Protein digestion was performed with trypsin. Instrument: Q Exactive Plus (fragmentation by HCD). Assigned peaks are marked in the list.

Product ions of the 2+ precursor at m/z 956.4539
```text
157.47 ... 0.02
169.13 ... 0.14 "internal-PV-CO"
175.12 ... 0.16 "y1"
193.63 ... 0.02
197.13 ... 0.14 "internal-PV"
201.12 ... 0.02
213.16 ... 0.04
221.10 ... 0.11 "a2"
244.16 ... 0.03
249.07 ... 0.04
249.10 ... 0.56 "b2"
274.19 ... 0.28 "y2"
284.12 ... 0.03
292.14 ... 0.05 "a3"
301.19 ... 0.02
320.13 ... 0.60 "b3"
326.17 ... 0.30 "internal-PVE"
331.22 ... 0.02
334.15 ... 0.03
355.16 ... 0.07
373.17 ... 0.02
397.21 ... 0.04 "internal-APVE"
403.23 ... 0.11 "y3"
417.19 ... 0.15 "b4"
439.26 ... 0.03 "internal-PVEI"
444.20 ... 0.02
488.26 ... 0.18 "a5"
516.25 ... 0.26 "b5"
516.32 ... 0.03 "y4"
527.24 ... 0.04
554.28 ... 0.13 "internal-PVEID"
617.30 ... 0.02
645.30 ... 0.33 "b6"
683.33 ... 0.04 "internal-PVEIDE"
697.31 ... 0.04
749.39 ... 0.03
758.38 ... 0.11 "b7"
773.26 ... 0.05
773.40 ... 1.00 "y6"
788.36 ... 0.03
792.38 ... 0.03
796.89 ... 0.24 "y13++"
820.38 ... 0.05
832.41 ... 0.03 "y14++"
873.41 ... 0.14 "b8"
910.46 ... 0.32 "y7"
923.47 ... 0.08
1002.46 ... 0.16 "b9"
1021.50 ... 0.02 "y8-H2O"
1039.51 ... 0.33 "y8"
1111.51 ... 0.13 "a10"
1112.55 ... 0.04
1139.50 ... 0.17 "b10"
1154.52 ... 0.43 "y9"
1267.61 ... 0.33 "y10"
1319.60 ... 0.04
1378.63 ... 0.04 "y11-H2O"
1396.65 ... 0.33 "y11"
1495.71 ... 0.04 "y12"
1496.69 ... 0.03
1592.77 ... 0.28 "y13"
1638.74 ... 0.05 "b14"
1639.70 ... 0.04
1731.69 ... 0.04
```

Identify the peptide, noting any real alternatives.
1) (pyro)-QHAPVEIDEHPC(cam)IEVR (confidence 99%)

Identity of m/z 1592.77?
m/z 1592.77 corresponds to y13, i.e. the last 13 residues (PVEIDEHPCIEVR), charge 1+.

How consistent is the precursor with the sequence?
A theoretical m/z of 956.4545 puts the error at -0.7 ppm.

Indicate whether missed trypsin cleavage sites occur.
None were missed.

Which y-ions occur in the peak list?
y1, y2, y3, y4, y6, y7, y8, y9, y10, y11, y12, y13 and y14.